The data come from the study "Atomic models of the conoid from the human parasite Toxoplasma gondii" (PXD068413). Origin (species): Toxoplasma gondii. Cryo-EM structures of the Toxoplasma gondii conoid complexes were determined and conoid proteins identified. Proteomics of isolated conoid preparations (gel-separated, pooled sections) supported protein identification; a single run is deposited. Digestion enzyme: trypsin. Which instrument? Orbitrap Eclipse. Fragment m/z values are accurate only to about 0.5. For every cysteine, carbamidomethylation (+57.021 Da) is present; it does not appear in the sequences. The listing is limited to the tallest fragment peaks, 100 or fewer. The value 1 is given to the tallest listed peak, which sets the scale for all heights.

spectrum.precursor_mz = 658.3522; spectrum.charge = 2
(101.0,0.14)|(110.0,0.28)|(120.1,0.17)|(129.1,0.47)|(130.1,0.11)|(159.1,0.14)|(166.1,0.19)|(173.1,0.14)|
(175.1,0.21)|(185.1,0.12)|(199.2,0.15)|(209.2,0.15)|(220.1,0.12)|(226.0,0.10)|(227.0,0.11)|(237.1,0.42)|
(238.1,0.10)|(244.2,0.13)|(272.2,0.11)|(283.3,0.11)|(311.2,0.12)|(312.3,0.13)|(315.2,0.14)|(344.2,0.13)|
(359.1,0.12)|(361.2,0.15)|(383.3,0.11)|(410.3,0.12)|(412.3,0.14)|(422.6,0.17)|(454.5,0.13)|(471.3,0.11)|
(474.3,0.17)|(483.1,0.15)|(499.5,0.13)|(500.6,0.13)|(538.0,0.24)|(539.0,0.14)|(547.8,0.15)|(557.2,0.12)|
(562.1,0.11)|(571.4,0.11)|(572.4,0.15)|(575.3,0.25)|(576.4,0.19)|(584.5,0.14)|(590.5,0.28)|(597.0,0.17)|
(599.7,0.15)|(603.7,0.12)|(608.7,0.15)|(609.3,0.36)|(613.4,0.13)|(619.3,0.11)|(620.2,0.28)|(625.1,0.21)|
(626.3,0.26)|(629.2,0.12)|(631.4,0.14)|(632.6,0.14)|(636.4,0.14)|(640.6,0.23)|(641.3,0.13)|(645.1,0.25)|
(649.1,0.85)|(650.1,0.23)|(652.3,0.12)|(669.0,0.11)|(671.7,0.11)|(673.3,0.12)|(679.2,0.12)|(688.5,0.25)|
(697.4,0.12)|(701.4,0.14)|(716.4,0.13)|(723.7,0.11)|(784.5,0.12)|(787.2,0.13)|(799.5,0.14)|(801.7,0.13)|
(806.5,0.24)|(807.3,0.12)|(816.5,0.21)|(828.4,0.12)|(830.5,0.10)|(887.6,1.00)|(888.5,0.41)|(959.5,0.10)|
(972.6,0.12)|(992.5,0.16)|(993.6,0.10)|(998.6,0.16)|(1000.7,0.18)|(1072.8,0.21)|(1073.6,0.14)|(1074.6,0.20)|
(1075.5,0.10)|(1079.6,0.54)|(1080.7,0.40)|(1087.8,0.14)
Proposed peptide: AATGQAQLTLGER
ID confidence: high
Competing matches: none in contention
Precursor mass error: +0.5 ppm
Explained intensity: 26%
Protein: Non-specific serine/threonine protein kinase (TGME49_313900, S8GBZ5)
Taxon: Toxoplasma gondii
Measured neutral mass: 1314.690 Da
Order not shown by the fragments: A1-T3, G4-Q5, G11-E12
Fragment annotation:
887.6,y8+
649.1,prec-H2O++
888.5,y8+ 13C
688.5,y6+
575.3,y5+
816.5,y7+
1072.8,y10+
175.1,y1+
474.3,y4+
998.6,y9-NH3+
361.2,y3+
412.3,b5-NH3+
799.5,y7-NH3+
1073.6,y10+ 13C
244.2,b3+
344.2,y3-NH3+
283.3,b4-H2O+